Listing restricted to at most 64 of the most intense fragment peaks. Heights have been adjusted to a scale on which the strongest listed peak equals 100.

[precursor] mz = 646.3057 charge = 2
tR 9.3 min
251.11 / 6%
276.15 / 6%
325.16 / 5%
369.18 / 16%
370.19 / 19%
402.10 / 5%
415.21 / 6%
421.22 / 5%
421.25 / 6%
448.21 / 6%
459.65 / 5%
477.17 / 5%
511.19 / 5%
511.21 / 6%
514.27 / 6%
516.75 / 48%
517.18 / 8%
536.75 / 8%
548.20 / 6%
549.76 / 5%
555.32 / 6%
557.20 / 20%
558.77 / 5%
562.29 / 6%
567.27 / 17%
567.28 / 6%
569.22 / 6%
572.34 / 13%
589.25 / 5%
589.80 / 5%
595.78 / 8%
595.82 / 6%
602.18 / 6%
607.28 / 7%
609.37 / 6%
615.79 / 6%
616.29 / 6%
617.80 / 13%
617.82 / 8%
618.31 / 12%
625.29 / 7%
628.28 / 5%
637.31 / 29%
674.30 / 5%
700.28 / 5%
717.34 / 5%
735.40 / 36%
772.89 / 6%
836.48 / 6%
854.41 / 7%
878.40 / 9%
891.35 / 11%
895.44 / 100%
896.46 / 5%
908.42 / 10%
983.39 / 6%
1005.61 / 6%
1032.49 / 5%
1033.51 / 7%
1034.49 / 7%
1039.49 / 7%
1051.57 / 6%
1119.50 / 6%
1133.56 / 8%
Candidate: GTTHC(cam)YNGLLR (prob. 99%)
Formula: C54H86N18O17S
Theoretical neutral mass: 1290.6139 Da
Precursor error: -13.2 ppm
Explained intensity: 48%
Precursor neutral mass: 1290.597 Da
Order taken from the database: N7-G8, L9-R11
Peak assignments: y5+ at 572.34, y6+ at 735.40, y7+ at 895.44, y8+ at 1032.49, y8++ at 516.75, y9+ at 1133.56, y9++ at 567.28, y10++ at 617.80, b5+ at 557.20, b8+ at 891.35, y5-NH3+ at 555.32, y7-NH3+ at 878.40, y9-NH3++ at 558.77, prec-H2O++ at 637.31, internal YNGL at 448.21

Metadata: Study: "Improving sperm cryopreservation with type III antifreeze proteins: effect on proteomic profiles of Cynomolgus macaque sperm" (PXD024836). Conditions of this sample: organism: Macaca fascicularis; material: sperm. The digestion used trypsin. Source instrument: timsTOF Pro.